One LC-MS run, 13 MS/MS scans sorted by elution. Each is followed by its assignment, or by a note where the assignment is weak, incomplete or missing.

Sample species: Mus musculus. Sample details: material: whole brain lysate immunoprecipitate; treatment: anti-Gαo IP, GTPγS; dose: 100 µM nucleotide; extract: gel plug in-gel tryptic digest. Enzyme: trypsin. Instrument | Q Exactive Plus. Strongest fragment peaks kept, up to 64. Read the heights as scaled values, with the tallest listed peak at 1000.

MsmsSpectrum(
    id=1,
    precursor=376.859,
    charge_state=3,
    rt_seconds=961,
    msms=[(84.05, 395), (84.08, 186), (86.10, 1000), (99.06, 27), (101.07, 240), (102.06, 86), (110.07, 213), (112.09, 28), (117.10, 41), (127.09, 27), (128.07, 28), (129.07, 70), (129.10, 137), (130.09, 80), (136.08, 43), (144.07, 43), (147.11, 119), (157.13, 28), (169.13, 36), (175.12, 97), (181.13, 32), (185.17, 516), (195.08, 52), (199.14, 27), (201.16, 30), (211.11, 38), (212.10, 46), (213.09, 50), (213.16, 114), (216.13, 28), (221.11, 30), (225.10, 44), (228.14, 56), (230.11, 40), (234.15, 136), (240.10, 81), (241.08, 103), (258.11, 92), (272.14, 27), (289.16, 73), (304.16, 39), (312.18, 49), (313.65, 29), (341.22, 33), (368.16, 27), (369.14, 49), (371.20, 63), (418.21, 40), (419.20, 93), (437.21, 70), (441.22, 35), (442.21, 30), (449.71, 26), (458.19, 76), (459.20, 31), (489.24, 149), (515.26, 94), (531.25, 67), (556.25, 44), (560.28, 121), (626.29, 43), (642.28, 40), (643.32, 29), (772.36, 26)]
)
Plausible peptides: none found

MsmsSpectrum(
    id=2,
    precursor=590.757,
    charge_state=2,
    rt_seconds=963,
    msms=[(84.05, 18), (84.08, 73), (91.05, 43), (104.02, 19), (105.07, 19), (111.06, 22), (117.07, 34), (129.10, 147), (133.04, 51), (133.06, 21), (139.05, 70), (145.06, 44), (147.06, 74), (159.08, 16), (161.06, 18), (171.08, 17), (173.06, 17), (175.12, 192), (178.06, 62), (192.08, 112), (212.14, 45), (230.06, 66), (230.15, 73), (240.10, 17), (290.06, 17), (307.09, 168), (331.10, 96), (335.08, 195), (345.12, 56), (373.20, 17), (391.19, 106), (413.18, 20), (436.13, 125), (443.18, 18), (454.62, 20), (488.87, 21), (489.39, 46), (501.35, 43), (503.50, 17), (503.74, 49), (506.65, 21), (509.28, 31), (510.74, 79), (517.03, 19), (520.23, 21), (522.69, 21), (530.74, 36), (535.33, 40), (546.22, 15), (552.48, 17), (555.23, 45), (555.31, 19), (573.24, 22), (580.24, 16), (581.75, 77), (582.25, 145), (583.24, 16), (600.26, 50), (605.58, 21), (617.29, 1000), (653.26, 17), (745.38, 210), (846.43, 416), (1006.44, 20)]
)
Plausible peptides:
1. C(cam)C(pam)TKPESER | fairly high
Modifications: carbamidomethylation on C1 and propionamide on C2; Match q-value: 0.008; Protein match: Albumin (ALB, P02769); Position in protein: 460-468
Fragment ions: 84.05 immonium E-H2O, 84.08 immonium K-NH3, 133.04 a1+, 175.12 y1+, 212.14 internal TK-H2O, 230.15 internal TK, 307.09 a2+, 335.08 b2+, 373.20 y6++, 391.19 y3+, 436.13 b3+, 510.74 y8++, 520.23 y4+, 546.22 b4-H2O+, 581.75 p-H2O++, 582.25 p-NH3++, 600.26 y5-NH3+, 617.29 y5+, 745.38 y6+, 846.43 y7+

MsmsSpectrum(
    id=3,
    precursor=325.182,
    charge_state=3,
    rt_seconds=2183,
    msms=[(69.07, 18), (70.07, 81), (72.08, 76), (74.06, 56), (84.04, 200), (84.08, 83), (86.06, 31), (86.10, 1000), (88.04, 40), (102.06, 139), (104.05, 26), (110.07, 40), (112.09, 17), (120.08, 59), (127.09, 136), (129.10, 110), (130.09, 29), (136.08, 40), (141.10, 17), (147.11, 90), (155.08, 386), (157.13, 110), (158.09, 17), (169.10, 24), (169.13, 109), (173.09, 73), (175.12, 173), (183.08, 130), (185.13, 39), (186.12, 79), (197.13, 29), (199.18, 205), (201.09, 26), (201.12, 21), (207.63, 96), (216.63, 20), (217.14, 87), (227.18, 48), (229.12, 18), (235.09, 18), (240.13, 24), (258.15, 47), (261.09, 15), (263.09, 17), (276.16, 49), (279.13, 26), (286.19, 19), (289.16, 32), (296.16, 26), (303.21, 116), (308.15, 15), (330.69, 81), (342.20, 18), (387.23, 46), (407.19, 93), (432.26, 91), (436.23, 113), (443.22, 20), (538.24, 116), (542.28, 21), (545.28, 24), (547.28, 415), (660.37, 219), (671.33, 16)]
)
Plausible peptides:
1. (ac)-SALLDEKR | fairly high
Modifications: acetylation on the N-terminus; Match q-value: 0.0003; Protein match: Myosin-10 (Myh10, Q61879); Position in protein: 1725-1732
Fragment ions: 84.04 immonium E-H2O, 84.08 immonium K-NH3, 86.10 immonium L/I, 88.04 immonium D, 102.06 a1+, 112.09 immonium R-NH3, 157.13 internal AL-CO, 158.09 y1-NH3+, 173.09 a2+, 175.12 y1+, 183.08 b2-H2O+, 185.13 internal AL, 199.18 internal LL-CO, 201.09 b2+, 201.12 internal LD-CO, 207.63 y3-H2O++, 216.63 y3++, 227.18 internal LL, 229.12 internal LD, 240.13 internal EK-H2O, 258.15 internal EK, 286.19 y2-NH3+, 296.16 b3-H2O+, 303.21 y2+, 330.69 y5++, 342.20 internal LLD, 387.23 y6++, 432.26 y3+, 542.28 b5+, 547.28 y4+, 660.37 y5+, 671.33 b6+

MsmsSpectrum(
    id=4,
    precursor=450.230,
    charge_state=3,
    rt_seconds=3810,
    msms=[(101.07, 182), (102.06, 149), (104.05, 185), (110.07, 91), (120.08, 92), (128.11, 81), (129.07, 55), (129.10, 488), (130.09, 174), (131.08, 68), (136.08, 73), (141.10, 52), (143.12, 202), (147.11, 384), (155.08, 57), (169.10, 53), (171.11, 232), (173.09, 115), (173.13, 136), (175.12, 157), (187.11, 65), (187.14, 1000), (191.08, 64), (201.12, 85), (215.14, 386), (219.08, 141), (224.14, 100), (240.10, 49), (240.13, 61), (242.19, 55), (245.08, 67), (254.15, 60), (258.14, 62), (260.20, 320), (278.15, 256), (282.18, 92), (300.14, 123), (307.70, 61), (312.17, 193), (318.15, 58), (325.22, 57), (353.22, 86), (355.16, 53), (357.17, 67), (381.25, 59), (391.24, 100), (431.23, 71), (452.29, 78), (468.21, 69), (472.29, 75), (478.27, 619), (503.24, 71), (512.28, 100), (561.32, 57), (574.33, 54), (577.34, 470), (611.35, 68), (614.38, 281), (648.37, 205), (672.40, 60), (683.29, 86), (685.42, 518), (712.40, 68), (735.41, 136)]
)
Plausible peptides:
1. (ac)-AKDEQSAVSMLK | medium
2. AK(ac)DEQSAVSMLK | very low
Positional isomers that this scan does not fully resolve.
Protein match: Spectrin beta chain, non-erythrocytic 1 (Sptbn1, Q62261); Position in protein: 1621-1632
Fragment ions (first sequence): 101.07 immonium Q, 102.06 immonium E, 104.05 immonium M, 129.10 y1-H2O+, 130.09 y1-NH3+, 147.11 y1+, 224.14 b2-H2O+, 240.13 internal SAV-H2O, 242.19 y2-H2O+, 258.14 internal SAV, 260.20 y2+, 300.14 internal VSM-H2O, 318.15 internal VSM, 357.17 b3+, 391.24 y3+, 468.21 b4-H2O+, 478.27 y4+, 577.34 y5+, 648.37 y6+, 683.29 b6-H2O+, 735.41 y7+

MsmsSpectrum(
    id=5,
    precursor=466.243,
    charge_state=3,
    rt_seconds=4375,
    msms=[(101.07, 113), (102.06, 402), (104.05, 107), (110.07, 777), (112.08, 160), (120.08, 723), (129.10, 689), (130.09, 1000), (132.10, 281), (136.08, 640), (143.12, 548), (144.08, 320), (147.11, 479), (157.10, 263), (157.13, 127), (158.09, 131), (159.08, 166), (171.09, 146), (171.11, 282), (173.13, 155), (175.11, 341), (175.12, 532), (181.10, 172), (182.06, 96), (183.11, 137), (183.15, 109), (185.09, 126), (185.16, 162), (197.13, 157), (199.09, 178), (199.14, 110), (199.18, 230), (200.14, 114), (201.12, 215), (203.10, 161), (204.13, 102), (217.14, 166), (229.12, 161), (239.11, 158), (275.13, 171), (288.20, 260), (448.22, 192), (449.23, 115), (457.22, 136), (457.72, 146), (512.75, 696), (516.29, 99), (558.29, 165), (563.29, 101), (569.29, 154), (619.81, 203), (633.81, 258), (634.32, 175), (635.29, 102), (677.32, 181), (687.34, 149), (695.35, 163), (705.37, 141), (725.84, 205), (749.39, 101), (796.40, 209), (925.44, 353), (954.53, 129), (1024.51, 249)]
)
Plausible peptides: unknown

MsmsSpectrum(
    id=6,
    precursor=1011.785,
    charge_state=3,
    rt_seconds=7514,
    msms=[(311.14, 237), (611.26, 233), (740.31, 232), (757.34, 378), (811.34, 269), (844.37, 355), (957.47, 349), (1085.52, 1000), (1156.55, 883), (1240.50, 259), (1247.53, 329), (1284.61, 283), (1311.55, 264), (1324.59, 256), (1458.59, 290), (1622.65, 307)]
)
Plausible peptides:
1. RQDLEDSLQAQQYFADANEAESW(ox)M(ox)R | medium
Fragment ions: 311.14 internal YF, 611.26 y4+, 740.31 y5+, 757.34 b6+, 811.34 y6+, 844.37 b7+, 957.47 b8+, 1085.52 b9+, 1156.55 b10+, 1240.50 y10+, 1247.53 y11-CH4SO+, 1284.61 b11+, 1458.59 y12+

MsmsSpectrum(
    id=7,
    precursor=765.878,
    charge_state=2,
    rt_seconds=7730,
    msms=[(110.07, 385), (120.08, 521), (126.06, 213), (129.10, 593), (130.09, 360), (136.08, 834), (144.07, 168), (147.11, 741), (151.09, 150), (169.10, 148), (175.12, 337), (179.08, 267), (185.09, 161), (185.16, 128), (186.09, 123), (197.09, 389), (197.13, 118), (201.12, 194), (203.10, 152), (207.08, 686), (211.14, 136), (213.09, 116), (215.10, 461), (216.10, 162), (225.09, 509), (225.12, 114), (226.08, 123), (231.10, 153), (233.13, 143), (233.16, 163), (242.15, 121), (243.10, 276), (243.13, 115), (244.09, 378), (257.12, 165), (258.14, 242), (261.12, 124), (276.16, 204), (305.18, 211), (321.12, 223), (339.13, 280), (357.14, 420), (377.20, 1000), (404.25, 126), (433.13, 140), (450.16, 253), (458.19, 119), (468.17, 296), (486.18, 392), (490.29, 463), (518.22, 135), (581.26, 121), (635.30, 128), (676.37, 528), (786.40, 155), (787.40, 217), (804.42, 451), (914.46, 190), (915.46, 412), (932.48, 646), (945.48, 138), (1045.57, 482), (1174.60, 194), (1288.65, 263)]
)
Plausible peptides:
1. (ac)-EANELQQWITEK | medium
Fragment ions: 129.10 y1-H2O+, 130.09 y1-NH3+, 144.07 a1+, 147.11 y1+, 186.09 internal AN, 203.10 internal TE-CO, 213.09 internal TE-H2O, 215.10 a2+, 216.10 internal NE-CO, 225.09 b2-H2O+, 225.12 internal EL-H2O, 226.08 internal NE-H2O, 231.10 internal TE, 242.15 internal LQ, 243.10 b2+, 243.13 internal EL, 244.09 internal NE, 257.12 internal QQ, 258.14 y2-H2O+, 276.16 y2+, 339.13 b3-H2O+, 357.14 b3+, 377.20 y3+, 458.19 a4+, 468.17 b4-H2O+, 486.18 b4+, 490.29 y4+, 581.26 b5-H2O+, 676.37 y5+, 787.40 y6-NH3+, 804.42 y6+, 914.46 y7-H2O+, 915.46 y7-NH3+, 932.48 y7+, 1045.57 y8+, 1174.60 y9+, 1288.65 y10+

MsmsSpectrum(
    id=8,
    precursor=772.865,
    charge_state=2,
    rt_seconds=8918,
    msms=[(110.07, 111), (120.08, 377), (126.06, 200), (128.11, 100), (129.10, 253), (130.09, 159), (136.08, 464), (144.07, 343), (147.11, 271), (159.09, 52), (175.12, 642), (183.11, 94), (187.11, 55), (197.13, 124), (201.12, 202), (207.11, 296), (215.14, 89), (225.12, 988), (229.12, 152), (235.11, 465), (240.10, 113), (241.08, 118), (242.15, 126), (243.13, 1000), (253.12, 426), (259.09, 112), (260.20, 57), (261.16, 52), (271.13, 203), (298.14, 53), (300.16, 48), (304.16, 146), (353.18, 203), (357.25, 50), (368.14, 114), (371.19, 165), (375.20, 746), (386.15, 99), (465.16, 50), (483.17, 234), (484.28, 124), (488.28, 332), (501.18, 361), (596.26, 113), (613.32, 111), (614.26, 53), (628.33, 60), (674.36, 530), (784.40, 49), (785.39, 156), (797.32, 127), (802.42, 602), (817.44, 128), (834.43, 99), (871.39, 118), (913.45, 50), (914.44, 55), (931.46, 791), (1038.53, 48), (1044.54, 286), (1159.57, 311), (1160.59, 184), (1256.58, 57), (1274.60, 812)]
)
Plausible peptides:
1. (ac)-EVDDLEQWIAER | low
Fragment ions: 144.07 a1+, 159.09 immonium W, 175.12 y1+, 201.12 internal DL-CO, 229.12 internal DL, 243.13 a2+, 253.12 b2-H2O+, 271.13 b2+, 304.16 y2+, 353.18 internal LEQ-H2O, 368.14 b3-H2O+, 371.19 internal LEQ, 375.20 y3+, 386.15 b3+, 483.17 b4-H2O+, 488.28 y4+, 501.18 b4+, 596.26 b5-H2O+, 614.26 b5+, 674.36 y5+, 784.40 y6-H2O+, 785.39 y6-NH3+, 802.42 y6+, 913.45 y7-H2O+, 914.44 y7-NH3+, 931.46 y7+, 1044.54 y8+, 1159.57 y9+, 1256.58 y10-H2O+, 1274.60 y10+

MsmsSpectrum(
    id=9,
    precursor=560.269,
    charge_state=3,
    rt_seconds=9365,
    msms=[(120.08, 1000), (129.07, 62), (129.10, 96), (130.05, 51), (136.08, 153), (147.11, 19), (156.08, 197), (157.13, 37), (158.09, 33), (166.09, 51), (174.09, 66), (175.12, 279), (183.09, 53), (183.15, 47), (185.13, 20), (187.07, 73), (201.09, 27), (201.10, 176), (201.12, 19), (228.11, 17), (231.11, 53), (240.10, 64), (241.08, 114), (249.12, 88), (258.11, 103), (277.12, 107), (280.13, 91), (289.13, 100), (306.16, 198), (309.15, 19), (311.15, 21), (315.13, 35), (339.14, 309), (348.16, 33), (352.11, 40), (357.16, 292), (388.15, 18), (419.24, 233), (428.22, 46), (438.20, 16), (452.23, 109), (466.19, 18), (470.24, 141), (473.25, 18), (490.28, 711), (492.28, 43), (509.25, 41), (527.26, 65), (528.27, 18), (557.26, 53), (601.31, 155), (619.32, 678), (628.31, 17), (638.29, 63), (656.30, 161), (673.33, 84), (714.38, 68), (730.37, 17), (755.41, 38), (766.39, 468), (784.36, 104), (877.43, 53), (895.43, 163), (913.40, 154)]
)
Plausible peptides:
1. (ac)-WQIGEQEFEALMR | fairly high
Modifications: acetylation on the N-terminus; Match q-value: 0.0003; Protein match: Alpha-adducin (Add1, Q9QYC0); Position in protein: 370-382
Fragment ions: 120.08 immonium F, 157.13 internal AL-CO, 158.09 y1-NH3+, 175.12 y1+, 185.13 internal AL, 187.07 internal GE, 201.09 internal EA, 201.10 a1+, 240.10 internal EQ-H2O, 249.12 internal EF-CO, 258.11 internal EQ, 277.12 internal EF, 289.13 y2-NH3+, 306.16 y2+, 315.13 internal GEQ, 339.14 b2-H2O+, 348.16 internal FEA, 357.16 b2+, 419.24 y3+, 428.22 internal QIGE, 452.23 b3-H2O+, 470.24 b3+, 473.25 y4-NH3+, 490.28 y4+, 509.25 b4-H2O+, 527.26 b4+, 601.31 y5-H2O+, 619.32 y5+, 638.29 b5-H2O+, 656.30 b5+, 766.39 y6+, 784.36 b6+, 877.43 y7-H2O+, 895.43 y7+, 913.40 b7+

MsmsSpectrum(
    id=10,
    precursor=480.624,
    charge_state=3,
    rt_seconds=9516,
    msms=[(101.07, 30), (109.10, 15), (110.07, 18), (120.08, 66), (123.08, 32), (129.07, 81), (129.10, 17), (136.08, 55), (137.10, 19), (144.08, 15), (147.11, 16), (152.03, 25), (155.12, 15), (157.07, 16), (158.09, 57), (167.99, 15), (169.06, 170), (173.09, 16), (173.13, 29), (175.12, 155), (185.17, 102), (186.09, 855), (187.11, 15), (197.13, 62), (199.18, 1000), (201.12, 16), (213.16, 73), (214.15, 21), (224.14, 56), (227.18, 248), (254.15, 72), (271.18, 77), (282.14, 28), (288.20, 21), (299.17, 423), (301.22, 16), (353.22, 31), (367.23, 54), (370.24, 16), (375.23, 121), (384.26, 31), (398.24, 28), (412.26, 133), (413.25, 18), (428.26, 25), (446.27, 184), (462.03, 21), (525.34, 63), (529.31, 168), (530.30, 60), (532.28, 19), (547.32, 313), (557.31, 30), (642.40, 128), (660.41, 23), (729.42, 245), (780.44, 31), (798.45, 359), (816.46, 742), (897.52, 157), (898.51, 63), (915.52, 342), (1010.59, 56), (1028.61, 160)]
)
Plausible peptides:
1. LIGQIVSS(-h2o)ITASLR | low
2. LIGQIVSSIT(-h2o)ASLR | very low
Positional isomers that this scan does not fully resolve.
Fragment ions (first sequence): 101.07 immonium Q, 158.09 y1-NH3+, 173.09 internal TA, 173.13 internal SL-CO, 175.12 y1+, 185.17 internal IV-CO, 186.09 internal GQ, 187.11 internal VS, 199.18 a2+, 201.12 internal SL, 213.16 internal IV, 227.18 b2+, 271.18 y2-NH3+, 288.20 y2+, 299.17 internal IGQ, 375.23 y3+, 384.26 a4+, 398.24 internal GQIV, 412.26 b4+, 428.26 y4-H2O+, 446.27 y4+, 525.34 b5+, 529.31 y5-H2O+, 547.32 y5+, 642.40 y6-H2O+, 660.41 y6+, 729.42 y7+, 798.45 y8-H2O+, 816.46 y8+, 897.52 y9-H2O+, 915.52 y9+, 1028.61 y10+

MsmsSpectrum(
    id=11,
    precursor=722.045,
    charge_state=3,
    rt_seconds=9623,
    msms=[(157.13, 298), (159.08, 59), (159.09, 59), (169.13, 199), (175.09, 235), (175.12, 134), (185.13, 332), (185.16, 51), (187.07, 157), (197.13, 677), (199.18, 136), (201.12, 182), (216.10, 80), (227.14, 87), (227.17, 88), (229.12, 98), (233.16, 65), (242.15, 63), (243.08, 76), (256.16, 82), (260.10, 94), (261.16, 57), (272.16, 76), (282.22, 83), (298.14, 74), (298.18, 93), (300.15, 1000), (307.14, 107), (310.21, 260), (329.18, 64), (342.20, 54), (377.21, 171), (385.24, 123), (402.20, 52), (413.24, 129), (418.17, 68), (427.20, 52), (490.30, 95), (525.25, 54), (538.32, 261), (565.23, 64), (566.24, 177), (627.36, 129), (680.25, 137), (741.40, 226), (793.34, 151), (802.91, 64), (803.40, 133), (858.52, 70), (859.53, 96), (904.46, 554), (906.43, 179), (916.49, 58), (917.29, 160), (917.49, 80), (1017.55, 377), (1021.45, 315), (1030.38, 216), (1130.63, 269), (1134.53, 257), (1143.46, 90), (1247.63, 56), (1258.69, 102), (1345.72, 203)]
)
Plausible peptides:
1. LADLFGW(ox)SQLIYNHITTR | medium
Fragment ions: 157.13 a2+, 159.08 internal AD-CO, 159.09 immonium W, 175.12 y1+, 185.13 b2+, 187.07 internal AD, 199.18 internal LI-CO, 201.12 internal DL-CO, 216.10 internal SQ, 227.17 internal LI, 229.12 internal DL, 233.16 internal LF-CO, 242.15 internal QL, 260.10 internal GW(ox), 261.16 internal LF, 272.16 a3+, 300.15 b3+, 329.18 internal SQL, 377.21 y3+, 385.24 a4+, 413.24 b4+, 418.17 internal W(ox)SQ, 490.30 y4+, 627.36 y5+, 741.40 y6+, 802.91 y13++, 904.46 y7+, 906.43 b8+, 1017.55 y8+, 1130.63 y9+, 1258.69 y10+, 1345.72 y11+

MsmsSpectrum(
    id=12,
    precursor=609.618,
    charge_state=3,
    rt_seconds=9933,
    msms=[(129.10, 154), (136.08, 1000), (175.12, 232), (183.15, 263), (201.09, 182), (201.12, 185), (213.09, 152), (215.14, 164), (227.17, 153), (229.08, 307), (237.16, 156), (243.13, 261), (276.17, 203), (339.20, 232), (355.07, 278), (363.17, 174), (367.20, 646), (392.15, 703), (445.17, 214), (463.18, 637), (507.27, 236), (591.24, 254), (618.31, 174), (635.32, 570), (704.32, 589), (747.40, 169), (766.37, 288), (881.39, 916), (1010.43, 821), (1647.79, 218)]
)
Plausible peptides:
1. (ac)-ADYAQLLEDMQNAFR | fairly high
Modifications: acetylation on the N-terminus; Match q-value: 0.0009; Protein match: V-type proton ATPase catalytic subunit A (Atp6v1a, P50516); Position in protein: 599-613
Fragment ions: 136.08 immonium Y, 175.12 y1+, 201.09 a2+, 215.14 internal LE-CO, 227.17 internal LL, 229.08 b2+, 243.13 internal LE, 363.17 internal YAQ, 392.15 b3+, 445.17 b4-H2O+, 463.18 b4+, 507.27 y4+, 591.24 b5+, 618.31 y5-NH3+, 635.32 y5+, 704.32 b6+, 766.37 y6+, 881.39 y7+, 1010.43 y8+

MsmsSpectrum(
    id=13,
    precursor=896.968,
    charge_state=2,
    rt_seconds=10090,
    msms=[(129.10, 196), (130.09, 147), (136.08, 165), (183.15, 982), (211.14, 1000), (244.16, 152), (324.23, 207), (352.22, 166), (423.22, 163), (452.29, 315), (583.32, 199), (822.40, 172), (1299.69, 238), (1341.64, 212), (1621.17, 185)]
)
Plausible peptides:
1. (+26)-ALLQMVQQFAVDFEK | low
Fragment ions: 129.10 y1-H2O+, 130.09 y1-NH3+, 183.15 a2+, 211.14 b2+, 324.23 b3+, 423.22 y3+, 452.29 b4+, 583.32 b5+, 1341.64 y11+